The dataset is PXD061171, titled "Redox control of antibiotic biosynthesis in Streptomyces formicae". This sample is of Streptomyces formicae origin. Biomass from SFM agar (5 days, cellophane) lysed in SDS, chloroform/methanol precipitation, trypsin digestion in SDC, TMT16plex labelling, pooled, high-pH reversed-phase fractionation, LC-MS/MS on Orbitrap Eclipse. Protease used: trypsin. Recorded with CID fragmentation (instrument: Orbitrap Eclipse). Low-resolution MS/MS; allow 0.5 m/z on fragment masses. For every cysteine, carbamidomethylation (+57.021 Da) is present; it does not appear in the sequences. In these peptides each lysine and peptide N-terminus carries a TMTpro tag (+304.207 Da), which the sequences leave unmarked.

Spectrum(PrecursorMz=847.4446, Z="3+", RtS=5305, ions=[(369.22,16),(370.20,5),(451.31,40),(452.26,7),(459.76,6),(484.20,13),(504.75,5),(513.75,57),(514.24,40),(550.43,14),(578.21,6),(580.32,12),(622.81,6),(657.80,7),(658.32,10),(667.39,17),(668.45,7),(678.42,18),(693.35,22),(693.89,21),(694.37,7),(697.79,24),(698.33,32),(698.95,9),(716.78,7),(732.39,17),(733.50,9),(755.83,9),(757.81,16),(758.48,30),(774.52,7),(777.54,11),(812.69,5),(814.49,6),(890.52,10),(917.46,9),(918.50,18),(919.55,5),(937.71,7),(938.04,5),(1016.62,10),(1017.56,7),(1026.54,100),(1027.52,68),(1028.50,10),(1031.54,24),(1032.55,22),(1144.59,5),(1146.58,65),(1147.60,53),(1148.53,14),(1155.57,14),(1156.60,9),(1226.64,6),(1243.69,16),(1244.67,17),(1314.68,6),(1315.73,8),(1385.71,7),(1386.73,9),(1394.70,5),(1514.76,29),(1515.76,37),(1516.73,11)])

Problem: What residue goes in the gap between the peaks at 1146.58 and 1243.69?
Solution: With a residue mass of 97.05, proline (P) matches the gap of 97.11.

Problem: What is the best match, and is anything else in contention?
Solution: EQGLWLDPAAEPDFSEK (prob. 99%)

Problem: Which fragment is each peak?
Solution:
ion	m/z
y1+	451.31
y1+ isotope	452.26
b5++	459.76
y6++	513.75
y7++	578.21
y2+	580.32
b8++	622.81
b9++	658.32
y3+	667.39
y3+ isotope	668.45
b10++	693.35
y10++	698.33
b4+	732.39
b4+ isotope	733.50
y11++	755.83
b11++	757.81
y4+	814.49
a5+	890.52
b5+	918.50
b5+ isotope	919.55
b14++	937.71
y6+	1026.54
y6+ isotope	1027.52
b6+	1031.54
b7+	1146.58
b7+ isotope	1147.60
y7+	1155.57
y7+ isotope	1156.60
y8+	1226.64
b8+	1243.69
b9+	1314.68
b10+	1385.71
y10+	1394.70
b11+	1514.76